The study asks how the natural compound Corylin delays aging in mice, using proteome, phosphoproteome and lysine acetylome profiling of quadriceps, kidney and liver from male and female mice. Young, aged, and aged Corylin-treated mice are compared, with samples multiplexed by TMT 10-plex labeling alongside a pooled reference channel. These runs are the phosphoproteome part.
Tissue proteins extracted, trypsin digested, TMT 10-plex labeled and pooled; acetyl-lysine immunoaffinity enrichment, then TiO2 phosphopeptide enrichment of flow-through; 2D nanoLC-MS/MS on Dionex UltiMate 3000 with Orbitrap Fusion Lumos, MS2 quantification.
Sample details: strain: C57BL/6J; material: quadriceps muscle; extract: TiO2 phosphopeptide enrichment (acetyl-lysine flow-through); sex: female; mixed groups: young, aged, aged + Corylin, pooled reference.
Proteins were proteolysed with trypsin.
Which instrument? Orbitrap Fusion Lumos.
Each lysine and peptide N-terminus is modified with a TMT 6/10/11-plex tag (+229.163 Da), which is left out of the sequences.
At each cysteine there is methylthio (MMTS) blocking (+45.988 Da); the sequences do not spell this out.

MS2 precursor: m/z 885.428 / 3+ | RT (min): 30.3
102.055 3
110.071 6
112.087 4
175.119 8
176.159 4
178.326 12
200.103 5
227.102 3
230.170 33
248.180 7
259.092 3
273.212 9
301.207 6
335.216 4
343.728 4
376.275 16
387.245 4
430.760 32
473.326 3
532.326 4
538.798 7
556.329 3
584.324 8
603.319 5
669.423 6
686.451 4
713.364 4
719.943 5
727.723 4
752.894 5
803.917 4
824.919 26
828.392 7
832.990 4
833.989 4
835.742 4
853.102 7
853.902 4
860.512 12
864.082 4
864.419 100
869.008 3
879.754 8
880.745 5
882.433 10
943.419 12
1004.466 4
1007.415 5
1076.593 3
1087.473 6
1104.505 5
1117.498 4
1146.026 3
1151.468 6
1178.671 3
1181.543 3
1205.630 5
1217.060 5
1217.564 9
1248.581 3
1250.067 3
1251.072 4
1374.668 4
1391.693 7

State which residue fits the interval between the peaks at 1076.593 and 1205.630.
The two peaks differ by 129.037; this matches glutamate (E), residue mass 129.043.

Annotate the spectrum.
230.17: tag ion, 430.76: y6++, 824.92: y14++, 376.28: y1, 860.51: y6, 273.21: a1, 584.32: b4-CH4SO, 879.75: p-NH3+++, 1391.69: y11, 828.39: b6-CH4SO, 538.80: y8++, 301.21: b1, 669.42: y4-NH3, 603.32: y9++, 1205.63: y9, 752.89: y12++, 335.22: y4-NH3++, 343.73: y4++, 387.25: y5++, 686.45: y4, 713.36: b5-CH4SO, 1374.67: y11-NH3, 112.09: imm. R-NH3, 1076.59: y8, 102.06: imm. E

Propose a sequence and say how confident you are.
- AM(+15.99)AEEDNGSIGEETDSSPGRK (confidence 0.98)

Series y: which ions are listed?
y1, y4, y5, y6, y8, y9, y11, y12 and y14.

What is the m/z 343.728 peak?
The ion y4++ gives the peak at m/z 343.728; it corresponds to the last 4 residues (PGRK), charge 2+.

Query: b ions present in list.
b1.

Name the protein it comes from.
Stromal interaction molecule 1 (Stim1, P70302), residues 652 to 672.